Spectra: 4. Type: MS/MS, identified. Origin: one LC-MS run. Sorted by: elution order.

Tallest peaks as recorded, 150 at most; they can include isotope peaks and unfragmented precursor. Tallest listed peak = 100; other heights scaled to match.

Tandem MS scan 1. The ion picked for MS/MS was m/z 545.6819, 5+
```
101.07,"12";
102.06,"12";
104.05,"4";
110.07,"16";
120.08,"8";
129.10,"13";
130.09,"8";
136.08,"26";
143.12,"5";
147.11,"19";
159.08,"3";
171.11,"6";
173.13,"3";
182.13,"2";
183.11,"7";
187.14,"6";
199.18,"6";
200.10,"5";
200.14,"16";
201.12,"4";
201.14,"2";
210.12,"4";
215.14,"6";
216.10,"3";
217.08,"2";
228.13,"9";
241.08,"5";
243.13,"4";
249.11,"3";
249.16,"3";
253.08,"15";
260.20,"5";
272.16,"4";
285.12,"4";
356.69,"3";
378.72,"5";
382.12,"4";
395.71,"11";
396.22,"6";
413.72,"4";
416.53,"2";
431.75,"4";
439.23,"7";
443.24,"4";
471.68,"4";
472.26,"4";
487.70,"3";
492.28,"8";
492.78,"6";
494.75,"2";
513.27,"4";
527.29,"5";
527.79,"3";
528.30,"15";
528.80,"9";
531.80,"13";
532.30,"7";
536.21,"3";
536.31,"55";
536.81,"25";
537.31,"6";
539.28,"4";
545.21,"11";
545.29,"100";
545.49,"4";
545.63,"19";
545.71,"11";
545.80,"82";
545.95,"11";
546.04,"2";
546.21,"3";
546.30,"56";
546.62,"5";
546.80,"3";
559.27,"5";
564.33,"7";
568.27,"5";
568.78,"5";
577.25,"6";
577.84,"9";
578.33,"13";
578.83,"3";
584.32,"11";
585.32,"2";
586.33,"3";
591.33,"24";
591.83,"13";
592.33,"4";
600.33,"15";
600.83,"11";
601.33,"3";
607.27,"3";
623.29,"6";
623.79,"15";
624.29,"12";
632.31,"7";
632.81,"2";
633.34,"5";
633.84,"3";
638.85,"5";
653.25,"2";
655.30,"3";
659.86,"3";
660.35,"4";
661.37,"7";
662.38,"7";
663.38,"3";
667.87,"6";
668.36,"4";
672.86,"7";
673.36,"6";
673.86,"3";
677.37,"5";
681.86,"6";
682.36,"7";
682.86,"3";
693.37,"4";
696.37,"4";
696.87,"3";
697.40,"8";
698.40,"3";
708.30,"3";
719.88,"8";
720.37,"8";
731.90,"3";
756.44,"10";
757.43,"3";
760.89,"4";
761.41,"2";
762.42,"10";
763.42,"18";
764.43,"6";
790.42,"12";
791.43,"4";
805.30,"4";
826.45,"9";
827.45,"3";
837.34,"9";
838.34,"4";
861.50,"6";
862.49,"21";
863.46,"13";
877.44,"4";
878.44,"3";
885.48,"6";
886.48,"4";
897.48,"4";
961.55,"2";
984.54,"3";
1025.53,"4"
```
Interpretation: SALVHRYLTGTYVQEESPEGGRFK (confidence 0.90)
Modifications: none | Elemental formula: C121H186N34O38 | Monoisotopic mass: 2723.3667 Da
Annotated peaks: imm. Q (101.07), imm. E (102.06), imm. H (110.07), imm. F (120.08), y1-H2O+ (129.10), y1-NH3+ (130.09), imm. Y (136.08), y1+ (147.11), b2+ (159.08), b3+ (272.16), y7++ (395.71), y7++ M+1 (396.22), y8++ (439.23), y9-H2O++ (494.75), y10-H2O++ (559.27), y5+ (564.33), y10++ (568.27), y10++ M+1 (568.78), b11-H2O++ (591.33), b11-H2O++ M+1 (591.83), b11-H2O++ M+2 (592.33), b11++ (600.33), b11++ M+1 (600.83), b11++ M+2 (601.33), y11-H2O++ (623.29), y11-NH3++ (623.79), y11-NH3++ M+1 (624.29), y11++ (632.31), y11++ M+1 (632.81), b12-H2O++ (672.86), b12-H2O++ M+1 (673.36), b12-H2O++ M+2 (673.86), b12++ (681.86), b12++ M+1 (682.36), b12++ M+2 (682.86), y6+ (693.37), y7+ (790.42), y7+ M+1 (791.43)
Likely co-fragmented peptide: QRVAELEAQVAVEPVRAGEK (4+, m/z 545.55): b5+ (584.32), b6+ (697.40), y7+ (756.44), b7+ (826.45), y8+ (885.48), b8+ (897.48), b9+ (1025.53)

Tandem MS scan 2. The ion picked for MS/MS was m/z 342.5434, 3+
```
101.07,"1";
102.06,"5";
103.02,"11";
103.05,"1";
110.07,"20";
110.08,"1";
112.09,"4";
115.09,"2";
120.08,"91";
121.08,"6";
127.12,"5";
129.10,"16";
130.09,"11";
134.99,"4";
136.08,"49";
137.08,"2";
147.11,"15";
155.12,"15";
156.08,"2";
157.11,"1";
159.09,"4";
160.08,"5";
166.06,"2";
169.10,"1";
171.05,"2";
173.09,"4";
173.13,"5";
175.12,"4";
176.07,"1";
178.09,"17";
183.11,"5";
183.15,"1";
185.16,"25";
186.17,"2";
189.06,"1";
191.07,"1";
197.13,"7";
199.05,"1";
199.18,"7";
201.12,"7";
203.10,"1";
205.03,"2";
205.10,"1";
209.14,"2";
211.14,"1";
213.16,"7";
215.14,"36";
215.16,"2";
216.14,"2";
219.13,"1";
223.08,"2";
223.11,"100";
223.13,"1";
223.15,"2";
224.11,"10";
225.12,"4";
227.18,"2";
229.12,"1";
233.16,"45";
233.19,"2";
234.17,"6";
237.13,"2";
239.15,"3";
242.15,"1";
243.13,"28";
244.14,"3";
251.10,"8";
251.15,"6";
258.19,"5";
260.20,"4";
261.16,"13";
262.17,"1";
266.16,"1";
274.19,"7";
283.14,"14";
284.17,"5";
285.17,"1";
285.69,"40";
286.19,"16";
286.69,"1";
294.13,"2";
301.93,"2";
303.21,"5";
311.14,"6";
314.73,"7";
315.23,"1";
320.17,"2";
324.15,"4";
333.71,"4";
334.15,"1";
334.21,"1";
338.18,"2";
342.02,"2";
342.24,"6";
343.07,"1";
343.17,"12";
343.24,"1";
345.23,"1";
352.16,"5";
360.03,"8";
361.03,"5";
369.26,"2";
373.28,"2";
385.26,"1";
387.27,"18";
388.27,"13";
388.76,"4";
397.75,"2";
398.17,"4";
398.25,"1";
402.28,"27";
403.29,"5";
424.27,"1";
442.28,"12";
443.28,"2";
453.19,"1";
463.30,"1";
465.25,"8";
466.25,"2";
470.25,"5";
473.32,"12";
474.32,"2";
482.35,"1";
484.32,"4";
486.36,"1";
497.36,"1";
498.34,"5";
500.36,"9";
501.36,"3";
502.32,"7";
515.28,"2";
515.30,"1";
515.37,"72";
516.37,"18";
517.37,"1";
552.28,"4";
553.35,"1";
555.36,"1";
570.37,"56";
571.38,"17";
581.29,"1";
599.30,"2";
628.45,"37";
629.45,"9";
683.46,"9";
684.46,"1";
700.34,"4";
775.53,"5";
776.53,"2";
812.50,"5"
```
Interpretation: SYFLIVRK (confidence 0.99)
Modifications: none | Elemental formula: C50H80N12O11 | Monoisotopic mass: 1024.6070 Da | Protein match: Dynamin-1-like protein (Dnm1l, Q8K1M6)
Annotated peaks: imm. R-NH3 (112.09), imm. F (120.08), imm. F M+1 (121.08), y1-H2O+ (129.10), y1-NH3+ (130.09), imm. Y (136.08), imm. Y M+1 (137.08), y1+ (147.11), int. IV-CO (185.16), int. IV-CO M+1 (186.17), int. LI-CO (199.18), int. IV (213.16), a2+ (223.11), a2+ M+1 (224.11), int. LI (227.18), int. FL-CO (233.16), int. FL-CO M+1 (234.17), b2+ (251.10), y4++ (258.19), int. FL (261.16), int. YF-CO (283.14), y2+ (303.21), int. YF (311.14), y5++ (314.73), y5++ M+1 (315.23), int. IVR (369.26), y3-NH3+ (385.26), y6++ (388.27), b3+ (398.17), y3+ (402.28), y3+ M+1 (403.29), int. LIVR (482.35), y4-H2O+ (497.36), y4-NH3+ (498.34), y4+ (515.37), y4+ M+1 (516.37), y4+ M+2 (517.37), y5+ (628.45), y5+ M+1 (629.45), y6+ (775.53), y6+ M+1 (776.53)

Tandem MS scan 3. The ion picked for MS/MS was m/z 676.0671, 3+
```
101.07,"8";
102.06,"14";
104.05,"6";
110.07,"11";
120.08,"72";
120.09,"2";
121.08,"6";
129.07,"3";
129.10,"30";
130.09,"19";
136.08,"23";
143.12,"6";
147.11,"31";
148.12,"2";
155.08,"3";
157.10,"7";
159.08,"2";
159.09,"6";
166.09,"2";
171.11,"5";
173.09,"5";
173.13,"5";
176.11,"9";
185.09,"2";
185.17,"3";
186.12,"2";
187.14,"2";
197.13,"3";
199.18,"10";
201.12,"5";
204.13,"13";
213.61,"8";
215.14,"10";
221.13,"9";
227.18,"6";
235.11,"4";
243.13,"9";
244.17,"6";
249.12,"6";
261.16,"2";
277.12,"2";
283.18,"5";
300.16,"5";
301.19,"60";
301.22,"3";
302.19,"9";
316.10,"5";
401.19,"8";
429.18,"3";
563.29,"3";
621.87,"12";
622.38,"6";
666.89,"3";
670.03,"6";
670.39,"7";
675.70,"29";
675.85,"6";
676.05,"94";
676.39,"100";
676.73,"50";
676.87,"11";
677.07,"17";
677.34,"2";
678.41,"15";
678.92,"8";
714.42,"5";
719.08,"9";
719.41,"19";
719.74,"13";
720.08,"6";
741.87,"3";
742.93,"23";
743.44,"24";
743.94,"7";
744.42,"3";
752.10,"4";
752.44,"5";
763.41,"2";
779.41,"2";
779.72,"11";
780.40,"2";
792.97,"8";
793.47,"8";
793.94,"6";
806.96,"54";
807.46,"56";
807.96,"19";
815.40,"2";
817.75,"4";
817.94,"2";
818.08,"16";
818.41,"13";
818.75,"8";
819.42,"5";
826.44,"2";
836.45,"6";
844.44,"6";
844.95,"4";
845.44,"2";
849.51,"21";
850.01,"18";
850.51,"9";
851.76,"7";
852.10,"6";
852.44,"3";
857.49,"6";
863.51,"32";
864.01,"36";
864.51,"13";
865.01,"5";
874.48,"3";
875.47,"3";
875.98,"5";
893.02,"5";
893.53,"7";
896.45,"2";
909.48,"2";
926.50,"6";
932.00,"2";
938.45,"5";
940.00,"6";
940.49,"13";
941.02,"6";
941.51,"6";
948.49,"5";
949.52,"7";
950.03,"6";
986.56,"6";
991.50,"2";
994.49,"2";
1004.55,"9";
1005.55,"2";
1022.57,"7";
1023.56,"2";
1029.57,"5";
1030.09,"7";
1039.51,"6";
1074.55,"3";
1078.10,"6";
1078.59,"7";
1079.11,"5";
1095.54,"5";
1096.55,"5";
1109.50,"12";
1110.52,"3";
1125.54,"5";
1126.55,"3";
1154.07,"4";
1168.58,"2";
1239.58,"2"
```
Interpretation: RLARDQLIYLLEQLPGK (confidence 0.90)
Modifications: none | Elemental formula: C92H156N26O25 | Monoisotopic mass: 2025.1735 Da | Protein match: Vacuolar protein sorting-associated protein 33B (Vps33b, P59016)
Annotated peaks: imm. Q (101.07), imm. E (102.06), y1-H2O+ (129.10), y1-NH3+ (130.09), imm. Y (136.08), y1+ (147.11), y1+ M+1 (148.12), y2-H2O+ (186.12), y2+ (204.13), y3-H2O+ (283.18), y3+ (301.19), y3+ M+1 (302.19), b10++ (621.87), b10++ M+1 (622.38), p-NH3+++ (670.39), b11++ (678.41), b11++ M+1 (678.92), b12++ (742.93), b12++ M+1 (743.44), b12++ M+2 (743.94), b13++ (806.96), b13++ M+1 (807.46), b13++ M+2 (807.96), b14++ (863.51), b14++ M+1 (864.01), b14++ M+2 (864.51), b14++ M+3 (865.01)

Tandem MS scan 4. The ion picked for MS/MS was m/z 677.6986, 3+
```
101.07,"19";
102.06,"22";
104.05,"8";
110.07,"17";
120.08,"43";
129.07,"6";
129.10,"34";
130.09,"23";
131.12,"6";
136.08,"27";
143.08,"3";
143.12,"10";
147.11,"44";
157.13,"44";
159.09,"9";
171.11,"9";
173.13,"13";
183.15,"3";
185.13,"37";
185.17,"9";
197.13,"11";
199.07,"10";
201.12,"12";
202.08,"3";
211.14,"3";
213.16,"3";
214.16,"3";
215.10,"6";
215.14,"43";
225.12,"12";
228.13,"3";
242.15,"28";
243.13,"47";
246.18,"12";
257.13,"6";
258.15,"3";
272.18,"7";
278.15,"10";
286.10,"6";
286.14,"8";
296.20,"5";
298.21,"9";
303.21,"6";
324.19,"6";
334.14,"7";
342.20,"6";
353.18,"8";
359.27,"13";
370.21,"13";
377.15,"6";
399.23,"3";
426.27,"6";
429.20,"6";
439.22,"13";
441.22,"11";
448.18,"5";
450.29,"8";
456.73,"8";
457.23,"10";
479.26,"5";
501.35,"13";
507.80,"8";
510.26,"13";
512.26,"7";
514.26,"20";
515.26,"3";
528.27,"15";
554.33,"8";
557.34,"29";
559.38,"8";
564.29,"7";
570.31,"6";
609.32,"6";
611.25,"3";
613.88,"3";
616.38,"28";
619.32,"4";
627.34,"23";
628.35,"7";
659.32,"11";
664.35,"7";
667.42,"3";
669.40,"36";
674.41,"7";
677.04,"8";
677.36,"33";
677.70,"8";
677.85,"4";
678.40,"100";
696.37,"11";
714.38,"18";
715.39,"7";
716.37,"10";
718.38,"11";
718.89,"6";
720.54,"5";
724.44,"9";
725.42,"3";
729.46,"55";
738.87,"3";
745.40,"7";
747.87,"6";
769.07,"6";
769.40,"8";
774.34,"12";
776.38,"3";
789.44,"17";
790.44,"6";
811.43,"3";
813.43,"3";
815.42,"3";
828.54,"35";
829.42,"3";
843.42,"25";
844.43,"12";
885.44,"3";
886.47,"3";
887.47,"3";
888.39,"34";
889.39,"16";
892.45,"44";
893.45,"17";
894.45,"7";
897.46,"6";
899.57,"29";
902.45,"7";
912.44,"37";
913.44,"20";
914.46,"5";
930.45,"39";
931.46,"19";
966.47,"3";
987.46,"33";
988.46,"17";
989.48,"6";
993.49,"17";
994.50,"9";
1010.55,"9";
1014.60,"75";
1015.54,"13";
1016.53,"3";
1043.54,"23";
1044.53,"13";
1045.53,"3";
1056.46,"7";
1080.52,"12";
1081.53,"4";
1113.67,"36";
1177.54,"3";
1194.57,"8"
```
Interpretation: AILQQLGLNSTCDDSILVK (confidence 0.99)
Modifications: none | Elemental formula: C87H151N23O30S | Monoisotopic mass: 2030.0718 Da | Protein match: Hexokinase-1 (Hk1, P17710)
Annotated peaks: imm. Q (101.07), y1-H2O+ (129.10), y1-NH3+ (130.09), y1+ (147.11), a2+ (157.13), b2+ (185.13), y2+ (246.18), b3+ (298.21), y3+ (359.27), b4+ (426.27), b5+ (554.33), y5+ (559.38), b6+ (667.42), y6+ (674.41), p+++ (677.70), b7+ (724.44), y7+ (789.44), y7+ M+1 (790.44), y8+ (892.45), y8+ M+1 (893.45), y8+ M+2 (894.45), y9+ (993.49), y9+ M+1 (994.50), y10+ (1080.52), y10+ M+1 (1081.53), y11-NH3+ (1177.54), y11+ (1194.57)

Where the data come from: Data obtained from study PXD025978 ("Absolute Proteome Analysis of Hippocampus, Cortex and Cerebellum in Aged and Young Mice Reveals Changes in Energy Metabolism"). The biological material was derived from Mus musculus. The sample: strain: C57BL/10J; extract: SDS lysate, MED FASP LysC and trypsin digest. Proteins were proteolysed with trypsin. The instrument was Q Exactive HF, and the fragmentation method was HCD.